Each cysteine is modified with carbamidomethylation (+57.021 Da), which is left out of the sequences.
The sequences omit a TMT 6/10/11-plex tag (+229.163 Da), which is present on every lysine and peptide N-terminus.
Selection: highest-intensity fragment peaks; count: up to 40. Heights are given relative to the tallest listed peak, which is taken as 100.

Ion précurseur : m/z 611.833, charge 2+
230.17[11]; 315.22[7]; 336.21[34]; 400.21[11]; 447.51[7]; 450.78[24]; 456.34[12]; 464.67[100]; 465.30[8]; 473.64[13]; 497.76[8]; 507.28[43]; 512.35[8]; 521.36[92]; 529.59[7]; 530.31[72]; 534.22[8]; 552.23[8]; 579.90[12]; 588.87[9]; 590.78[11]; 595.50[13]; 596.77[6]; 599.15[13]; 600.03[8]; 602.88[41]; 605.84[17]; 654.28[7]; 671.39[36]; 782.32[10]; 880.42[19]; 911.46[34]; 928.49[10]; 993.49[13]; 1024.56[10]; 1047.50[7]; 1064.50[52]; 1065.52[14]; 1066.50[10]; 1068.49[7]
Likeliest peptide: IGRDQELY, almost certain, 98%
Formula: C51[13C]4H88N13[15N]O17; Calculated mass: 1221.6556 Da; Backbone bonds with an ion: 5 of 7
Ions assigned: a1 315.22, b4++ 336.21, b2 400.21, b6++ 464.67, b7++ 521.36, y4-H2O 534.22, y4 552.23, precursor-H2O++ 602.88, b4-NH3 654.28, b4 671.39, b5-NH3 782.32, y7 880.42, b6-NH3 911.46, b6 928.49, b7-NH3 1024.56

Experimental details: The sample comes from Rattus norvegicus. The sample: strain: Han Wistar (RjHan:WI); time: 12 weeks on diet; diet: CDAA and CSAA animals mixed in one TMT plex. Digest: trypsin. Instrument = Orbitrap Fusion Lumos; fragmentation = CID. Expect fragment mass errors of up to 0.5 m/z.